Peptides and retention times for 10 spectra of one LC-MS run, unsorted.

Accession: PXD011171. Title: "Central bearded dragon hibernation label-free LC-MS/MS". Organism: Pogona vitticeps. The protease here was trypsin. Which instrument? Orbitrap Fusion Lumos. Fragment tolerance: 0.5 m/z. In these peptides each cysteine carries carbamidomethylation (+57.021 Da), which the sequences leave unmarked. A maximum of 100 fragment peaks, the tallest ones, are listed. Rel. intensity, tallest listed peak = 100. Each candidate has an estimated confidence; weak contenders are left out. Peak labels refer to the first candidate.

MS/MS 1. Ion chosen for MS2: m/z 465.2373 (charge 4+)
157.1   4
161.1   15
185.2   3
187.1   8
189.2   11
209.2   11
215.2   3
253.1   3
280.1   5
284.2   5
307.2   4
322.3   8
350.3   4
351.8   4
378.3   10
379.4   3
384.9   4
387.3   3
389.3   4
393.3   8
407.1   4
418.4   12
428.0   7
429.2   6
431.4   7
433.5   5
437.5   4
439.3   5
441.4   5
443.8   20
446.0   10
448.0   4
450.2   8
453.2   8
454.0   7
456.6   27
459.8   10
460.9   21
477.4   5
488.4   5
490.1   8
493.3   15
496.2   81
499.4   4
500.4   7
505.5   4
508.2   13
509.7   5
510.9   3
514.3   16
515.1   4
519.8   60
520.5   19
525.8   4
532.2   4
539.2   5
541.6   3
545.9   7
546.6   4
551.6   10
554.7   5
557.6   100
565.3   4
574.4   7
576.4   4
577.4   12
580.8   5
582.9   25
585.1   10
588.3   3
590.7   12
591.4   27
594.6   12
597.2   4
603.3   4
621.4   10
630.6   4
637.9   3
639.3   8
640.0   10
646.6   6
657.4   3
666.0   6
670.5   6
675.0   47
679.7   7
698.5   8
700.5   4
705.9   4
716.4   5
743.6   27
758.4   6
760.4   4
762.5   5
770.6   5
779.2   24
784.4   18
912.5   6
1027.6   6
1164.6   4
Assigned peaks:
307.2: y2 +CK
378.3: y3 +A
493.3: y4 +D
621.4: y5 +K
784.4: y6 +Y
912.5: y7 +K
1027.6: y8 +D
514.3: y8 2+
1164.6: y9 +H
582.9: y9 2+
675.0: y11 2+ +AI
743.6: y12 2+ +H
496.2: y12 3+
779.2: y13 2+ +A
519.8: y13 3+
557.6: y14 3+ +L
591.4: y15 3+ +T
189.2: b2 +ST
284.2: b3-H2O
161.1: a2
460.9: p-H2O 4+
379.4: y3 M+1
Match: STLAHAIHDKYKDACK
Chance of being right: 99%
Next best: none close
RT (min): 39.2

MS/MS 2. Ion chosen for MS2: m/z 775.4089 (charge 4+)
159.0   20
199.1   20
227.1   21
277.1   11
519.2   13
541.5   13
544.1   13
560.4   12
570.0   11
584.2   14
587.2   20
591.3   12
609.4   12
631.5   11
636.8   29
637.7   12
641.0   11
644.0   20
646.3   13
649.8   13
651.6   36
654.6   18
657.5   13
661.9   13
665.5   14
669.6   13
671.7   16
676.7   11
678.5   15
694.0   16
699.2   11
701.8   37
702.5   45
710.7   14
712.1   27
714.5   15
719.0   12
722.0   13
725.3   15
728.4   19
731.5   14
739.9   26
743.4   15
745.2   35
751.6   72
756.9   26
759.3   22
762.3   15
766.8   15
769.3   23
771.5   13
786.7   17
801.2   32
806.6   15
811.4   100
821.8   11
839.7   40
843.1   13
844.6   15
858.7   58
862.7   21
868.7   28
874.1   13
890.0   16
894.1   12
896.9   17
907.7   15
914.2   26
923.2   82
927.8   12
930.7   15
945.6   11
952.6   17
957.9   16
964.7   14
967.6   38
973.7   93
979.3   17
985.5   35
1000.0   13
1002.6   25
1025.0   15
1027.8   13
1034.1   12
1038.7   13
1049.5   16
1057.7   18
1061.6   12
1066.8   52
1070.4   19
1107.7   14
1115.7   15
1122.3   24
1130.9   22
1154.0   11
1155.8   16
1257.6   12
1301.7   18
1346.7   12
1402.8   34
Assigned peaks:
560.4: y5
1002.6: y8 +WQK
1115.7: y9 +I
1301.7: y11 +GE
651.6: y11 2+
1402.8: y12 +T
701.8: y12 2+
751.6: y13 2+ +V
801.2: y14 2+ +V
923.2: y16 2+ +ED
973.7: y17 2+ +T
1066.8: y18 2+ +W
1130.9: y19 2+ +Q
227.1: b2 +LL
654.6: b6
839.7: b8 +GQ
967.6: b9 +Q
199.1: a2
858.7: y15 2+ or y22 3+
159.0: Imm-W
Match: LLLADQGQQWTEDVVTGEIWQKGDLKK
Chance of being right: 99%
Next best: none close
RT (min): 62.6

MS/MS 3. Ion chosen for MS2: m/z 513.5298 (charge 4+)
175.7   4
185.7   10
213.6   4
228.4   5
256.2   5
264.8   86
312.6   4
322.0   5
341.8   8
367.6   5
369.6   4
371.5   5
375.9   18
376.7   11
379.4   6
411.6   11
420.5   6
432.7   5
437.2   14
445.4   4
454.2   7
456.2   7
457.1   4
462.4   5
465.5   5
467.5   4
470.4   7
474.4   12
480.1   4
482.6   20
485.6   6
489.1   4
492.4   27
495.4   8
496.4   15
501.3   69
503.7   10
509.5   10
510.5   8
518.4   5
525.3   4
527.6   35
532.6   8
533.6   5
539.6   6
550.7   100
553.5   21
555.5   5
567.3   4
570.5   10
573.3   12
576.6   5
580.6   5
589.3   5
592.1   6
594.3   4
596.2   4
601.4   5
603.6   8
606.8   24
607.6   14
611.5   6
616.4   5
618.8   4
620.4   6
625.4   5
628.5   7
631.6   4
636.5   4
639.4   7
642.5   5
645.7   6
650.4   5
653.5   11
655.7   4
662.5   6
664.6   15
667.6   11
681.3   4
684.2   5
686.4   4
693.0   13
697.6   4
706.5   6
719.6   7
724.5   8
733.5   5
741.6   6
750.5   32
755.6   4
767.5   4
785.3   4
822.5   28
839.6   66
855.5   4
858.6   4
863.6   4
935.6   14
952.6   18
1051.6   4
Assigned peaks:
527.6: y4
642.5: y5 +D
550.7: y9 2+
606.8: y10 2+ +I
664.6: y11 2+ +D
693.0: y12 2+ +G
553.5: b5
667.6: b6 +N
724.5: b7 +G
839.6: b8 +D
952.6: b9 +I
625.4: y5-NH3
855.5: y7-NH3
706.5: b7-H2O
822.5: b8-NH3
Match: VRILANGDIVQDDDPRVR
Chance of being right: 99%
Next best: none close
RT (min): 46.4

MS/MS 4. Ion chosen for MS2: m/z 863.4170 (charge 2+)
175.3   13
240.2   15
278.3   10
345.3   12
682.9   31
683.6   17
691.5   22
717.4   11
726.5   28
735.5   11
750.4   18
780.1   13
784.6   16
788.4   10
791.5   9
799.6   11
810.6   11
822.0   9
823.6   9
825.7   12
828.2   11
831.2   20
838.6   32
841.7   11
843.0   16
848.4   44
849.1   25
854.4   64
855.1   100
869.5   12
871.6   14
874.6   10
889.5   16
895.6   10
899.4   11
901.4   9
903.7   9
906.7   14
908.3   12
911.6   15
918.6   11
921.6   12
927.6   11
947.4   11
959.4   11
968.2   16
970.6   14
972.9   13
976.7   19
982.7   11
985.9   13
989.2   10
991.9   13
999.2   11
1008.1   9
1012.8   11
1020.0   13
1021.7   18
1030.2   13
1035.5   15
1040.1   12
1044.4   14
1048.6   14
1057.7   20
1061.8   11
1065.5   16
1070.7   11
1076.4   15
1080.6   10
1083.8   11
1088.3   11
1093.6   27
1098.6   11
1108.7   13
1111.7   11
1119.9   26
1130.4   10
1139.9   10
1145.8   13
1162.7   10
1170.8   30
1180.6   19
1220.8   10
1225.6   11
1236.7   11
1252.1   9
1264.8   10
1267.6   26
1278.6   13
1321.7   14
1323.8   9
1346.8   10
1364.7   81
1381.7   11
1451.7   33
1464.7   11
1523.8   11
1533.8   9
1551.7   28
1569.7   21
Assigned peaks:
175.3: y1 +R
750.4: y6
1381.7: y12
691.5: y12 2+
784.6: y14 2+ +VS
828.2: y15 2+ +S
345.3: b4
976.7: b10
1278.6: b13 +SQS
1464.7: b14 +W
1551.7: b15 +S
889.5: y7-NH3
1093.6: y9-NH3
1180.6: y10-NH3
1267.6: y11-NH3
1364.7: y12-NH3
1451.7: y13-NH3
240.2: b3-H2O
1533.8: b15-H2O
854.4: p-H2O 2+
Match: ASVSPSSGFRSQSWSR
Chance of being right: 99%
Next best: none close
RT (min): 43.6

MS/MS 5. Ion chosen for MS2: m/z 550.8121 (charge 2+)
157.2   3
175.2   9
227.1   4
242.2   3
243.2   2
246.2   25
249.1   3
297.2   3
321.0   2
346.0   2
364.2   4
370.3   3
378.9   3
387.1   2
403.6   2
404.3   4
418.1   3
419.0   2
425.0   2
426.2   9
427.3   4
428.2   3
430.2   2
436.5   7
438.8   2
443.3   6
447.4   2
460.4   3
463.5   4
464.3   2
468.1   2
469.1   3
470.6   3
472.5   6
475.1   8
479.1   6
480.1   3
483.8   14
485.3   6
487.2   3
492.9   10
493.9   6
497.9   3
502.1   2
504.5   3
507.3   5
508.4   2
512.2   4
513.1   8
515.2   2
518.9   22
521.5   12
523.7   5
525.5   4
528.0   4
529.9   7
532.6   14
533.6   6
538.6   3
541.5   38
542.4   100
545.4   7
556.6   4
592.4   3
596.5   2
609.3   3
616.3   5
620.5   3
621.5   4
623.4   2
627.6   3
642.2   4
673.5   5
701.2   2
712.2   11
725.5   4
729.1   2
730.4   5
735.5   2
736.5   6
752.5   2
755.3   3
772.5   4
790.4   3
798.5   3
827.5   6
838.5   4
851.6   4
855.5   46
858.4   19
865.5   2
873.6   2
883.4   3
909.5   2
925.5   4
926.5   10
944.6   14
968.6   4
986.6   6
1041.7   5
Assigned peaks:
175.2: y1 +R
246.2: y2 +A
545.4: y5 +VAE
673.5: y6 +K
873.6: y8 +AE
944.6: y9 +A
855.5: b8
926.5: b9 +A
157.2: y1-H2O
838.5: b8-NH3
909.5: b9-NH3
541.5: p-H2O 2+
Match: RAAEKVAEAR
Chance of being right: 95%
Next best: none close
RT (min): 27.2

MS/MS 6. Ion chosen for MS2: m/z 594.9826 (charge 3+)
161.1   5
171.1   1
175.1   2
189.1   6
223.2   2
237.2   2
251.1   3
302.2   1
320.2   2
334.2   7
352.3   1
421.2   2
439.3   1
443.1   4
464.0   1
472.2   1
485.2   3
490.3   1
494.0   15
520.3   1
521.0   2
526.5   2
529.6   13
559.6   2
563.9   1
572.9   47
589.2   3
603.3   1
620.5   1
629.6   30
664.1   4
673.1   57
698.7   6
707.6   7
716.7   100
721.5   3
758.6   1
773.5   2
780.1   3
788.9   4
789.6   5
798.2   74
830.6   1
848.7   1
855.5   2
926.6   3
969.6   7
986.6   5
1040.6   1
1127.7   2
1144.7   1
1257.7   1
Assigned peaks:
986.6: y9
494.0: y9 2+
529.6: y10 2+ +A
1144.7: y11 +S
572.9: y11 2+
629.6: y12 2+ +L
673.1: y13 2+ +S
716.7: y14 2+ +S
798.2: y15 2+ +Y
189.1: b2 +ST
969.6: y9-NH3
664.1: y13-H2O 2+
707.6: y14-H2O 2+
788.9: y15-H2O 2+
334.2: b3-H2O
161.1: a2
589.2: p-H2O 3+
Match: STYSSLSAPVSSVSVRR
Chance of being right: 99%
Next best: none close
RT (min): 45.7

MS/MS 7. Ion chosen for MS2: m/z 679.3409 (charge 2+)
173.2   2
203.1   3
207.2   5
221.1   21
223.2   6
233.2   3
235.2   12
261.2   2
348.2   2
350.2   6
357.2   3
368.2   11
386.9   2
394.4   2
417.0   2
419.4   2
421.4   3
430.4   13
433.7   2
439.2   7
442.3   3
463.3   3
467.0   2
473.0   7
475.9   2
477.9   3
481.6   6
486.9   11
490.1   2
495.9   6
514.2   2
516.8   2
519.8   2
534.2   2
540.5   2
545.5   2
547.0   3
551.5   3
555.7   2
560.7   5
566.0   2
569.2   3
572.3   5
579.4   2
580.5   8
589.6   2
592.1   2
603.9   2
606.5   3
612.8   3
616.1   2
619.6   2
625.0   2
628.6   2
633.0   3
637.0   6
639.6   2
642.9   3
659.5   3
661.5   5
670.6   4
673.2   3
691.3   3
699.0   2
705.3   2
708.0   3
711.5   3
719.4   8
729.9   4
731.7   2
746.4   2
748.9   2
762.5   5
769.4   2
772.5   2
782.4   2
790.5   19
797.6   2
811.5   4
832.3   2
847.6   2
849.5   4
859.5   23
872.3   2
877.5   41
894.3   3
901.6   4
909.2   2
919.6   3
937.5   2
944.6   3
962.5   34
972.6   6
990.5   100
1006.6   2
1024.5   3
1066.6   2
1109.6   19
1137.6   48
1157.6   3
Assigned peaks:
221.1: y2 +SD
368.2: y3 +F
1157.6: y10
357.2: b3 +SLR
572.3: b5 +QS
719.4: b6 +F
790.5: b7 +A
877.5: b8 +S
990.5: b9 +L
1137.6: b10 +F
203.1: y2-H2O
350.2: y3-H2O
463.3: y4-H2O
772.5: b7-H2O
859.5: b8-H2O
430.4: b8-H2O 2+
972.6: b9-H2O
486.9: b9-H2O 2+
173.2: a2
849.5: a8
962.5: a9
1109.6: a10
Match: SLRQSFASLFSD
Chance of being right: 99%
Next best: none close
RT (min): 61.9

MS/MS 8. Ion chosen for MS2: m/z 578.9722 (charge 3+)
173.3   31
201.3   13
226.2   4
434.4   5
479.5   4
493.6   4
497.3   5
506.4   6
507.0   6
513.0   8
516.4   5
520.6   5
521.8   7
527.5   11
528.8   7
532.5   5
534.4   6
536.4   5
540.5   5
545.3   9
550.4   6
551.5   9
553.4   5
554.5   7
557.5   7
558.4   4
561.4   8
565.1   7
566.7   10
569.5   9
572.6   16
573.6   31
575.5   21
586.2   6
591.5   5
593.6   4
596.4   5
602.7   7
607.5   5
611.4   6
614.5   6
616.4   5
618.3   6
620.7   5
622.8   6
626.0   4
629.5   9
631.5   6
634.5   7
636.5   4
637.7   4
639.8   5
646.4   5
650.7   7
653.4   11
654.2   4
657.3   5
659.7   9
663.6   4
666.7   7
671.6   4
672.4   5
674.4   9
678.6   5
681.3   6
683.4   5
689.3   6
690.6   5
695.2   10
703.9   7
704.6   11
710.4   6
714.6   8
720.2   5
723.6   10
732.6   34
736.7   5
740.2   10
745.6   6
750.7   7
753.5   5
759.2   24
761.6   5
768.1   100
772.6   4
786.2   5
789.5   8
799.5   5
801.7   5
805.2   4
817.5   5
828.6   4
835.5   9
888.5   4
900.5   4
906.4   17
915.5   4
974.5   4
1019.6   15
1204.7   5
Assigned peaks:
434.4: y4
835.5: y7 +TYH
906.4: y8 +A
1019.6: y9 +I
1204.7: y11 +GK
653.4: y12 2+ +T
732.6: y14 2+ +GT
768.1: y15 2+ +A
201.3: b2 +SL
900.5: b10
695.2: y13-H2O 2+
723.6: y14-H2O 2+
173.3: a2
759.2: y15-H2O 2+ or b15 2+
Match: SLAGTTGKIATYHESAK
Chance of being right: 98%
Next best: none close
RT (min): 39.0

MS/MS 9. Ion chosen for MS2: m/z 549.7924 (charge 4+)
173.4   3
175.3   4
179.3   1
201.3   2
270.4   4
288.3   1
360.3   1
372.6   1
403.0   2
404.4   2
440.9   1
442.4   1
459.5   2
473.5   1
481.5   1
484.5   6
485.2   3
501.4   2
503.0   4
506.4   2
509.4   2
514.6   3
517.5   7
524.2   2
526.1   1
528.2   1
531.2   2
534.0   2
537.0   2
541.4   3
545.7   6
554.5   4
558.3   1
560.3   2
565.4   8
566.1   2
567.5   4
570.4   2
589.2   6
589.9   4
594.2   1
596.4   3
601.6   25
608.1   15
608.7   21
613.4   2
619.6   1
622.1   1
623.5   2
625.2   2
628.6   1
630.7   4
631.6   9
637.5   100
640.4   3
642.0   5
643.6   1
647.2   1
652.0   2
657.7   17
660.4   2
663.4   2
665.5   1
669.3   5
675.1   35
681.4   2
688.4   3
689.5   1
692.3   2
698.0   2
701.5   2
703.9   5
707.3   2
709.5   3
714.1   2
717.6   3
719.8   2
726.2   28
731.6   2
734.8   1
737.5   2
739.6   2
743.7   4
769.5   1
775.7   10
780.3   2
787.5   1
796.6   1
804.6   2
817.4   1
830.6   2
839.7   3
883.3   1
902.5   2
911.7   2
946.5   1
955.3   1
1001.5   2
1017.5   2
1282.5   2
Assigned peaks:
565.4: y12 2+
657.7: y14 2+ +LA
726.2: y15 2+ +H
775.7: y16 2+ +V
839.7: y17 2+ +Q
637.5: y20 3+ +SGS
608.1: y19 3+ or b20 3+
675.1: y21 3+ or b22 3+
Match: SSLSGSQVHLAGAAGSPRASLSR
Chance of being right: 99%
Next best: none close
RT (min): 42.1

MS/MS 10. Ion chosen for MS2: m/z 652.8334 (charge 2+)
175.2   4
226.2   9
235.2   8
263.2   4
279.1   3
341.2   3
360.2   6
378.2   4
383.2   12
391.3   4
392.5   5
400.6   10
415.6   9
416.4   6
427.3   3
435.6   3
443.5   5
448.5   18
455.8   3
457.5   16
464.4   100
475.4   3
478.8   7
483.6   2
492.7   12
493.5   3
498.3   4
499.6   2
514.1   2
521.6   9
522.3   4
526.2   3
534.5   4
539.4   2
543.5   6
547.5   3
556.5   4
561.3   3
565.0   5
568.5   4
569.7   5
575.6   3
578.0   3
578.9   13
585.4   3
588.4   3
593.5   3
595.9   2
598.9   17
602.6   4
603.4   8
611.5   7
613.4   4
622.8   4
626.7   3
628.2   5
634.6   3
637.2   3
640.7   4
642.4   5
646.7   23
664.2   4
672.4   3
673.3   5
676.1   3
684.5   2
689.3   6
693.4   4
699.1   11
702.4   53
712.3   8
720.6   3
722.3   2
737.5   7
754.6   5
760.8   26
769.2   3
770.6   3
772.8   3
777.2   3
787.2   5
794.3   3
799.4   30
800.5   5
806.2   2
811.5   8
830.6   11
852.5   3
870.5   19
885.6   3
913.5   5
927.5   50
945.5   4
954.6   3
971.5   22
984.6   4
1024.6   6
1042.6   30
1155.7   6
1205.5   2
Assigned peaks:
175.2: y1 +R
588.4: y5
702.4: y7 +GG
927.5: y9 +PK
464.4: y9 2+
1042.6: y10 +D
263.2: b2 +VY
378.2: b3 +D
603.4: b5 +PK
945.5: b9
684.5: y7-H2O
1024.6: y10-H2O
585.4: b5-H2O
642.4: b6-H2O
235.2: a2
415.6: y8 2+ or b8 2+
457.5: b4-H2O or y4-H2O
830.6: y8 or b8
Match: VYDPKGGLDNAR
Chance of being right: 99%
Next best: none close
RT (min): 36.4